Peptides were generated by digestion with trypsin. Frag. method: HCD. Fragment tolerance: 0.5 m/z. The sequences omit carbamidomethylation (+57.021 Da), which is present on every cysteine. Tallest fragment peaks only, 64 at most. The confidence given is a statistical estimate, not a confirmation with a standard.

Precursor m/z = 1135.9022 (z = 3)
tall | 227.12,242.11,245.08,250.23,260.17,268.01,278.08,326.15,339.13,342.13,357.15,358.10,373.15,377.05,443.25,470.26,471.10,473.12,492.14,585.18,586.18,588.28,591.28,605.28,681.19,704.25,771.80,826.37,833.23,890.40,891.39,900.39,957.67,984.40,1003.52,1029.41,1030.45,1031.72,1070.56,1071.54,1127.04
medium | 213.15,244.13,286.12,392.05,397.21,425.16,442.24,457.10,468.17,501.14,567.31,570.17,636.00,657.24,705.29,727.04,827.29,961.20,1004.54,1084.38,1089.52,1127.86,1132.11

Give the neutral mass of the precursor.
The calculation (m/z − 1.00728) × 3 returns 3404.685 Da.

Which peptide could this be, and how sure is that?
GLAMKPEVMLFDEPTSALDPEMIGEVLDVMK
ID confidence: 99%

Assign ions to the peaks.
{"278.08": "y2", "377.05": "y3", "492.14": "y4", "605.28": "y5", "704.25": "y6", "890.40": "y8", "1003.52": "y9", "242.11": "b3", "373.15": "b4", "501.14": "b5", "826.37": "b8", "1070.56": "b10", "588.28": "y5-NH3", "900.39": "b17-H2O²⁺", "705.29": "y6 M+1", "827.29": "b8 M+1", "891.39": "y8 M+1", "1004.54": "y9 M+1", "1071.54": "b10 M+1"}

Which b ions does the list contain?
b3, b4, b5, b8 and b10.

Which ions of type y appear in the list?
y2, y3, y4, y5, y6, y8 and y9.